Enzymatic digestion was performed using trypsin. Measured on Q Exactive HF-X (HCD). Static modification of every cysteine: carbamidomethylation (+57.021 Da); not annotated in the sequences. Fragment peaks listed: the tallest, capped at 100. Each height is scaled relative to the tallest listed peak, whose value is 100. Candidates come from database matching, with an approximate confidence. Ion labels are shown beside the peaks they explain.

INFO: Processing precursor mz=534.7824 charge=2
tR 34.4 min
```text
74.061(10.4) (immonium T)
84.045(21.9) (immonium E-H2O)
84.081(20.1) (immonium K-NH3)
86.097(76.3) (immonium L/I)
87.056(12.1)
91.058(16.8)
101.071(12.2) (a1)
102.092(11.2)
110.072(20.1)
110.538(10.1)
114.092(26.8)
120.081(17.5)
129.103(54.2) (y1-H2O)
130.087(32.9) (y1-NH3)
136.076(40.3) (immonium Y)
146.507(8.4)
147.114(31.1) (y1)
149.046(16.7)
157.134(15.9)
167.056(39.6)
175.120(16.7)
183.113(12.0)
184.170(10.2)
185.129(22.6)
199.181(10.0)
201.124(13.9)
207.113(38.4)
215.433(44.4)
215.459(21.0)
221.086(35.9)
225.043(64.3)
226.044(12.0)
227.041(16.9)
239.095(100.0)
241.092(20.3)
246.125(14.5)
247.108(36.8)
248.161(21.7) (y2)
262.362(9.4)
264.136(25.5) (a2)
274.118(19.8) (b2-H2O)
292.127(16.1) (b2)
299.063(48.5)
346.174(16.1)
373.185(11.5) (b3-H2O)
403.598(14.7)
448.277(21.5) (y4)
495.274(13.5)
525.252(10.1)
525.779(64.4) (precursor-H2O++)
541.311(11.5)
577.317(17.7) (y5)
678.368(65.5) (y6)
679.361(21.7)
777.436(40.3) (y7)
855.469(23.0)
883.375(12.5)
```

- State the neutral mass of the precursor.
  M = (m/z − 1.00728) × 2 = 1067.550 Da.

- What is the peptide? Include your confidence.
  1) QYVTESLTK (confidence 0.99)

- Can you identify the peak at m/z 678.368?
  mz=678.368; ion=y6; description=the last 6 residues (TESLTK), charge 1+

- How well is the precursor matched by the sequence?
  Calculated m/z: 534.7822; error: +0.3 ppm.

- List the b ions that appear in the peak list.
  b2.